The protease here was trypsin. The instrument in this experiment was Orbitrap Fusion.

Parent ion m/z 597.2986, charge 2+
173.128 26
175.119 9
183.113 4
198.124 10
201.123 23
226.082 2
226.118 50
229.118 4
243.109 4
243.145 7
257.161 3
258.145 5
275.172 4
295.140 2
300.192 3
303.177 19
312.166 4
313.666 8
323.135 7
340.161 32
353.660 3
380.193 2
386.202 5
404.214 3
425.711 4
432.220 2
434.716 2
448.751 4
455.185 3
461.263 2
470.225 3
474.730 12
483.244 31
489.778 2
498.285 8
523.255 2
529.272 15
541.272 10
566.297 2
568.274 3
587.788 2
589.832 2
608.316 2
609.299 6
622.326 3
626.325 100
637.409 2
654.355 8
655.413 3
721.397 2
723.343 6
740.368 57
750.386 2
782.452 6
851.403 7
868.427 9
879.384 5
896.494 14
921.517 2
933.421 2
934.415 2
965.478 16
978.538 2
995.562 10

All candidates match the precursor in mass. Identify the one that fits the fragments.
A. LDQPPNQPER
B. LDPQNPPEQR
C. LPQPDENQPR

Best fit: B
For the b and y ions, the match counts are 6 for A, 13 for B and 1 for C.

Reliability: 99%
Interpreted peaks: 175.119 = y1, 198.124 = internal PQ-CO, 201.123 = a2, 226.118 = internal PQ, 229.118 = b2, 243.109 = internal QN, 303.177 = y2, 313.666 = y5 2+, 340.161 = internal PQN, 425.711 = y7-H2O 2+, 432.220 = y3, 434.716 = y7 2+, 455.185 = internal DPQN, 474.730 = y8-NH3 2+, 483.244 = y8 2+, 529.272 = y4, 568.274 = b5, 608.316 = y5-H2O, 609.299 = y5-NH3, 626.325 = y5, 723.343 = y6-NH3, 740.368 = y6, 851.403 = y7-NH3, 868.427 = y7, 965.478 = y8